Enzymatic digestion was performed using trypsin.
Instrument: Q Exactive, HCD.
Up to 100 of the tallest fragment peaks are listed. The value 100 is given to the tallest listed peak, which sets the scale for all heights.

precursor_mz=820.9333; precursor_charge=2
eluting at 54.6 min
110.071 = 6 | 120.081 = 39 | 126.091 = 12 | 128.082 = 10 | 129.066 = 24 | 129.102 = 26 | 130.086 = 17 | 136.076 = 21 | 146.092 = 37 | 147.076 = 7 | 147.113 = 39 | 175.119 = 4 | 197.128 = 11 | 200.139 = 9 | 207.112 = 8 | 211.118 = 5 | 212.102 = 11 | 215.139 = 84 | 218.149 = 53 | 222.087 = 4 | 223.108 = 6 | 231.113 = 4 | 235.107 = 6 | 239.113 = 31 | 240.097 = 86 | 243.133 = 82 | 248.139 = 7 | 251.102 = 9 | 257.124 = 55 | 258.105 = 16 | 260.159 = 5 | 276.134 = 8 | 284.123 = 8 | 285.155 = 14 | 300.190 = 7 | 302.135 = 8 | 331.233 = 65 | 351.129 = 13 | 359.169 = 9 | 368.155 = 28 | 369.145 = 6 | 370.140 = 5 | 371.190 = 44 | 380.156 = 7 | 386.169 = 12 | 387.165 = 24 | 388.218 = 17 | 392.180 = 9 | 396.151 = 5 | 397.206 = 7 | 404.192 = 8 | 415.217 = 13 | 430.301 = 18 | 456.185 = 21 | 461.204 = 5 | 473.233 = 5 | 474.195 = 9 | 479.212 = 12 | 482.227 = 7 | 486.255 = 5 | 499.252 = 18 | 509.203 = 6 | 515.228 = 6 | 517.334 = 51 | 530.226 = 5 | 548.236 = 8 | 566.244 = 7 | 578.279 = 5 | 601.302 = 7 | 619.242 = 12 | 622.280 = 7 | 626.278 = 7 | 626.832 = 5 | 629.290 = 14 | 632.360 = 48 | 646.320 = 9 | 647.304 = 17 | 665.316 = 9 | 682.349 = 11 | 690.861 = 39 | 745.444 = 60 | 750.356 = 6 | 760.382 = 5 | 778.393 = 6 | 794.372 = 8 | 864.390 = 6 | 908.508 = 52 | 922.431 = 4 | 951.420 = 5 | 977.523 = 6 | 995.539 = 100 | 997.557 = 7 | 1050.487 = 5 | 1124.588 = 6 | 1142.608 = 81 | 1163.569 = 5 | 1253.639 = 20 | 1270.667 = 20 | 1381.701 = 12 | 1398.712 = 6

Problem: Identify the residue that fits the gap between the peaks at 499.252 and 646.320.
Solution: With a residue mass of 147.068, phenylalanine (F) matches the gap of 147.068.

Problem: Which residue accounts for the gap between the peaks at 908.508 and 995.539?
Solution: Taking the difference yields 87.031, in agreement with serine (S), residue mass 87.032.

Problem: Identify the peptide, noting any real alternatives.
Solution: LEQQFSYLDSVLAK (prob. 0.99)

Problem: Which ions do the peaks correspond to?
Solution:
995.539 y(9)
215.139 a(2)
243.133 b(2)
1142.608 y(10)
331.233 y(3)
745.444 y(7)
257.124 int(QQ)
218.149 y(2)
908.508 y(8)
517.334 y(5)
632.360 y(6)
371.190 b(3)
690.861 y(12)-H2O++
120.081 imm. F
147.113 y(1)
368.155 int(EQQ-H2O)
129.102 y(1)-H2O
136.076 imm. Y
1253.639 y(11)-NH3
1270.667 y(11)
430.301 y(4)
499.252 b(4)
130.086 y(1)-NH3
629.290 b(5)-NH3
415.217 int(LDSV)
479.212 int(SYLD)
386.169 int(EQQ)
1381.701 y(12)-NH3
646.320 b(5)
200.139 y(2)-H2O
251.102 int(SY)
392.180 int(YLD)
302.135 int(DSV)
404.192 int(QQF)
276.134 int(QF)
207.112 int(FS-CO)
284.123 int(DSV-H2O)
300.190 int(SVL)
482.227 b(4)-NH3
248.139 int(QF-CO)
1398.712 y(12)
235.107 int(FS)
223.108 int(SY-CO)
1124.588 y(10)-H2O
977.523 y(9)-H2O
626.832 y(11)-H2O++

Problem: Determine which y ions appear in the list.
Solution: y1, y2, y3, y4, y5, y6, y7, y8, y9, y10, y11 and y12.

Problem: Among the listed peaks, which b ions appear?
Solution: b2, b3, b4 and b5.

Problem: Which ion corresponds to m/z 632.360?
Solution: The peak at m/z 632.360 is the ion y(6), which here means the last 6 residues (DSVLAK), charge 1+.

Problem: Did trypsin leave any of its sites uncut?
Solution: No missed cleavages.